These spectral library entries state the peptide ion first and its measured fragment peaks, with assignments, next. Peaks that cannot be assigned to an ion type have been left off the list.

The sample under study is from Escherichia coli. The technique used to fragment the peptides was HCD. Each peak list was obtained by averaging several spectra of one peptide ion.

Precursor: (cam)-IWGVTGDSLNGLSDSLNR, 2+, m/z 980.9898
1. 143.1191	100.0 (a1)
2. 159.0932	36.1 (W immonium)
3. 173.1304	13.3 (int. VT-CO)
4. 175.1210	19.7 (y1)
5. 200.1411	6.7 (int. LN-CO)
6. 201.1253	18.6 (int. VT)
7. 228.1376	11.5 (int. LN)
8. 285.1582	8.1 (int. LNG)
9. 329.1995	73.9 (a2)
10. 357.1956	32.7 (b2)
11. 414.2168	93.9 (b3)
12. 485.2917	10.7 (a4)
13. 489.2860	31.9 (y4)
14. 513.2856	24.2 (b4)
15. 691.3406	16.6 (y6)
16. 861.4452	18.7 (y8)
17. 975.4919	21.2 (y9)
18. 1175.6030	32.0 (y11)
19. 1347.6641	38.5 (y13)
20. 1448.7134	58.2 (y14)
21. 1604.8186	49.1 (y16)
Certainty: very high, 99%

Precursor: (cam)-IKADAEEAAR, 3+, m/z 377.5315
1. 84.0451	49.8 (E-H2O immonium)
2. 84.0815	53.9 (K-NH3 immonium)
3. 86.0971	55.8 (L/I immonium)
4. 88.0399	3.2 (D immonium)
5. 102.0554	77.1 (E immonium)
6. 112.0874	7.3 (R-NH3 immonium)
7. 115.0869	8.3 (int. AA-CO)
8. 141.1024	12.9 (b2-H2O^2)
9. 143.0817	3.0 (int. AA)
10. 143.1180	100.0 (a1)
11. 158.0924	12.6 (y1-NH3)
12. 159.1005	3.0 (y3^2)
13. 171.1131	5.0 (b1)
14. 175.1191	62.4 (y1)
15. 229.1297	7.5 (y2-NH3)
16. 243.1399	3.5 (b4^2)
17. 246.1562	28.7 (y2)
18. 299.2084	4.3 (b2)
19. 317.1933	55.7 (y3)
20. 428.2256	16.9 (y4-H2O)
21. 446.2360	53.6 (y4)
22. 485.2720	12.3 (b4)
23. 556.3105	9.1 (b5)
24. 575.2776	7.8 (y5)
25. 646.3162	3.7 (y6)
26. 685.3534	5.3 (b6)
Certainty: high, 85%
Not ruled out: IK(cam)ADAEEAAR - very low, 15%

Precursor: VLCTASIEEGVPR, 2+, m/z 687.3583
1. 102.0552	2.9 (E immonium)
2. 155.0809	5.5 (int. TA-H2O)
3. 173.0921	8.9 (int. TA)
4. 175.1190	13.9 (y1)
5. 183.1124	2.7 (int. SI-H2O)
6. 185.1649	54.5 (a2)
7. 197.1282	6.9 (int. VP)
8. 201.1230	6.1 (int. SI)
9. 213.1599	34.6 (b2)
10. 215.1393	10.1 (int. IE-CO)
11. 217.1002	7.9 (int. LC)
12. 243.1336	9.3 (int. IE)
13. 255.1453	6.1 (y2-NH3)
14. 272.1716	19.1 (y2)
15. 316.1692	6.7 (b3)
16. 428.2626	16.2 (y4)
17. 488.2507	100.0 (b5)
18. 557.3055	10.9 (y5)
19. 799.4318	9.0 (y7)
20. 886.4625	33.3 (y8)
21. 957.5023	13.3 (y9)
22. 1058.5466	15.0 (y10)
23. 1143.5521	3.4 (y11-H2O)
24. 1144.5291	2.5 (y11-NH3)
25. 1161.5543	44.9 (y11)
Certainty: very high, 99%